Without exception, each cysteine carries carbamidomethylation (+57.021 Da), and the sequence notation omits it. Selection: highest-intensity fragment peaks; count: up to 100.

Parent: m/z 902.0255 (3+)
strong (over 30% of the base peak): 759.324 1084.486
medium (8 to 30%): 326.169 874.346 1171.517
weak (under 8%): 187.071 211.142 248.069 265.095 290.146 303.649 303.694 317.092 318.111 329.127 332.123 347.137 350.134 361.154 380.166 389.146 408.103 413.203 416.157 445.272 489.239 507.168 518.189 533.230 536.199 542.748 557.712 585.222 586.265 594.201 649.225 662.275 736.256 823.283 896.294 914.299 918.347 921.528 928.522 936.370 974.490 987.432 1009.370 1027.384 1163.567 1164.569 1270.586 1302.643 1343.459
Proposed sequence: EGYGEMSCISCCVSPLDPENEDR
Probability: 0.99
Mods: only the fixed ones
Chemical formula: C107H166N30O44S4
Theoretical neutral mass: 2703.0557 Da
Precursor mass error: -0.4 ppm
Explained intensity: 85%
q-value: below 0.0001
Precursor neutral mass: 2703.055 Da
Residues the ladder does not order: E1-G2, G4-E5, M6-C8, S10-C12, N20-E21, D22-R23
Marked peaks: y2 290.146, y4 533.230, y5 662.275, y6 759.324, y6++ 380.166, y7 874.346, y8 987.432, y9 1084.486, y9++ 542.748, y10 1171.517, y10++ 586.265, y11 1270.586, b2 187.071, b3 350.134, b5 536.199, b8 914.299, b9 1027.384, b3-H2O 332.123, b4-H2O 389.146, b5-H2O 518.189, b6-H2O 649.225, b7-H2O 736.256, b8-H2O 896.294, b9-H2O 1009.370, PL internal 211.142, SC internal 248.069, GEM internal 318.111, PLD internal 326.169, CVS-H2O internal 329.127, CVS internal 347.137, SCI internal 361.154, SCC internal 408.103, SPLD internal 413.203, SCCV internal 507.168

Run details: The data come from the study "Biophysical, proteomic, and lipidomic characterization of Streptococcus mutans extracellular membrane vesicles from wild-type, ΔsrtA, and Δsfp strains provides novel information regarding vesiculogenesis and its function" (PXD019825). Sample origin: Streptococcus mutans serotype C. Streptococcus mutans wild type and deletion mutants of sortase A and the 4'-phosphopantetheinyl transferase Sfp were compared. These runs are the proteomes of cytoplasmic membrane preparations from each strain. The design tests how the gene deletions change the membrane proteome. Conditions of this sample: material: cytoplasmic membrane; medium: Terleckyj defined medium; genotype: wild type. The digest was prepared with trypsin. The mass spectrometer was Q Exactive HF.